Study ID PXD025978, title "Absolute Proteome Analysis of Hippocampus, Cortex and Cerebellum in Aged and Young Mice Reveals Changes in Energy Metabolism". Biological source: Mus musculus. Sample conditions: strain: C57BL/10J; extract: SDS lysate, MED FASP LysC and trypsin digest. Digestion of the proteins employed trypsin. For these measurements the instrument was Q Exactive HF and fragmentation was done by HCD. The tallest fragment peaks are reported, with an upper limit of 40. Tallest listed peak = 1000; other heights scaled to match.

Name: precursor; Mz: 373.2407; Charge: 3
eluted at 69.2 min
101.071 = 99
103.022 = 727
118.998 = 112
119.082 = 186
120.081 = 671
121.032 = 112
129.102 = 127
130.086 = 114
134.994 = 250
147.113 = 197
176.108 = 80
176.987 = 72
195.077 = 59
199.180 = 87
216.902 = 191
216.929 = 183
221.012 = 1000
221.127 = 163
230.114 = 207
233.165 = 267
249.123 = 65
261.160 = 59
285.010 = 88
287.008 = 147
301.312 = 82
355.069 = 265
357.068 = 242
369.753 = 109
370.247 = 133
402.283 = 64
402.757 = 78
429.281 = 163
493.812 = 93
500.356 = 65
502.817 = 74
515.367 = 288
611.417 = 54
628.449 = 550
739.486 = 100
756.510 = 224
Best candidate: LFTQILRVK, very high, 99%
PTMs: none
Theoretical neutral mass: 1116.7019 Da
Precursor error: -1.5 ppm
Intensity explained: 41%
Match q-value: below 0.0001
Species: Mus musculus
Observed mass: 1116.700 Da
Stretches of unproven order: R7-V8
Peak assignments: 101.071 [imm. Q]; 120.081 [imm. F]; 129.102 [y1-H2O]; 130.086 [y1-NH3]; 147.113 [y1]; 233.165 [a2]; 261.160 [b2]; 370.247 [y6-NH3^2]; 402.283 [y3]; 429.281 [y7^2]; 493.812 [y8-H2O^2]; 502.817 [y8^2]; 515.367 [y4]; 628.449 [y5]; 739.486 [y6-NH3]; 756.510 [y6]